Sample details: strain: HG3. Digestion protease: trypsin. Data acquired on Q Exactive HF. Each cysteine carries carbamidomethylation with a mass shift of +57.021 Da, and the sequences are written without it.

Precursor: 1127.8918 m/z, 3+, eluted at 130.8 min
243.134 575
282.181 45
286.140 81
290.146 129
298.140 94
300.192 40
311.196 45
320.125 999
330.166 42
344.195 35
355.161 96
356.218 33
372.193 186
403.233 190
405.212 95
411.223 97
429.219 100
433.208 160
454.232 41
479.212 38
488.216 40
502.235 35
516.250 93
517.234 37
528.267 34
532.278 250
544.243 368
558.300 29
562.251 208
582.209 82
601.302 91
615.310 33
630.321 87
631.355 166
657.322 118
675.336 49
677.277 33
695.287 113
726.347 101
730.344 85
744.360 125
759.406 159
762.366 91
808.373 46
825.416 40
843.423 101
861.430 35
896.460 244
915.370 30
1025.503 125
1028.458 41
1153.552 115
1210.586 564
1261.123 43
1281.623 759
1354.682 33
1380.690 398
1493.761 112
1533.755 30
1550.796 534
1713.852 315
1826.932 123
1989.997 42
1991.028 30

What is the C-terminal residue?
R, that is, arginine.

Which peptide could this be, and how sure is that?
ELFGDLSVLDTSDYLYGLVAGQEHQVEIDR, very strong

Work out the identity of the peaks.
int. FGD at 320.13, y(11) at 1281.62, b(2) at 243.13, y(10) at 1210.59, y(14) at 1550.80, y(12) at 1380.69, b(5)-H2O at 544.24, y(15) at 1713.85, y(4) at 532.28, y(7) at 896.46, b(5) at 562.25, y(3) at 403.23, b(3)-H2O at 372.19, int. LFGD at 433.21, y(6) at 759.41, y(2) at 290.15, y(8) at 1025.50, b(7)-H2O at 744.36, y(16) at 1826.93, b(6)-H2O at 657.32, y(9) at 1153.55, y(13) at 1493.76, b(8)-H2O at 843.42, b(4)-H2O at 429.22, b(7) at 762.37, int. GDL at 286.14, b(6) at 675.34, int. LSV-H2O at 282.18, y(22)++ at 1261.12, y(17) at 1990.00, int. LDT at 330.17, int. LSV at 300.19, int. SDYL at 479.21, b(8) at 861.43, y(14)-NH3 at 1533.76

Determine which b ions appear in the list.
b2, b5, b6, b7 and b8.

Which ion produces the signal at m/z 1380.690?
m/z 1380.690 is labelled y(12), which refers to the last 12 residues (VAGQEHQVEIDR), charge 1+.

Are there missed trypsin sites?
The peptide contains none.